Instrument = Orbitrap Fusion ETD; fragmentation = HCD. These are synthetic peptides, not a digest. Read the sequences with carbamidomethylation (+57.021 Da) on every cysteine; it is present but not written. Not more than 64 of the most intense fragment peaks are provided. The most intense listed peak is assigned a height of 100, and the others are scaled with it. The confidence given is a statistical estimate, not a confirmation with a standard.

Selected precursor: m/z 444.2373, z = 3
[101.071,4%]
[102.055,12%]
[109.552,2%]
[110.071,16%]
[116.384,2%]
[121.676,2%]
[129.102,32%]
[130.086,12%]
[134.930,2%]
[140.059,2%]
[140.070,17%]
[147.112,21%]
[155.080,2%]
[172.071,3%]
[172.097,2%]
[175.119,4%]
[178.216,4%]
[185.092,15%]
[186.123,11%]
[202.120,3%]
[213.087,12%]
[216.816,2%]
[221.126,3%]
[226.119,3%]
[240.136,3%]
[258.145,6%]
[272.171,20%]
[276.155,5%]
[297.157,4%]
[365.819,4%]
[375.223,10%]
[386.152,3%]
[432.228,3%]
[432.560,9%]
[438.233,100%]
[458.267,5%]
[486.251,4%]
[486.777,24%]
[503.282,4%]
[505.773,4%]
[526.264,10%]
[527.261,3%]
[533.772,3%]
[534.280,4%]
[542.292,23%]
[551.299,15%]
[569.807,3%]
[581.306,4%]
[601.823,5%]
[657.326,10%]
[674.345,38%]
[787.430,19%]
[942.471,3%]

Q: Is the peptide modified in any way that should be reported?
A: Nope.

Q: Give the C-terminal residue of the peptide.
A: Residue: lysine (K).

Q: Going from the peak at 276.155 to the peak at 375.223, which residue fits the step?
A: Here the gap is 99.068, a match for valine (V) with its residue mass of 99.068.

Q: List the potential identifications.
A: {"QTEGKIGNQVEK": 0.99}

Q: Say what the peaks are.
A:
precursor-18^3: 438.233
y6: 674.345
y1-18: 129.102
y9^2: 486.777
y10-18^2: 542.292
y1: 147.112
y7: 787.430
y10^2: 551.299
y1-17: 130.086
b2-17: 213.087
Imm-E: 102.055
internal GK: 186.123
y3: 375.223
b5-18: 526.264
y6-17: 657.326
y2-18: 258.145
y8^2: 458.267
y11^2: 601.823
y2: 276.155
a1: 101.071
y4-17: 486.251
y4: 503.282
b5-18+i: 527.261
a2: 202.120
internal GN: 172.071

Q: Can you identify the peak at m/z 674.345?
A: You are looking at y6 at m/z 674.345, which corresponds to the last 6 residues (GNQVEK), charge 1+.

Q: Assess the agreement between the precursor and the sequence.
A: Against the calculated m/z of 444.2369, the error is +0.9 ppm.

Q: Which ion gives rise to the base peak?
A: Assignment for m/z 438.233: precursor-18^3, i.e. the whole peptide after loss of water.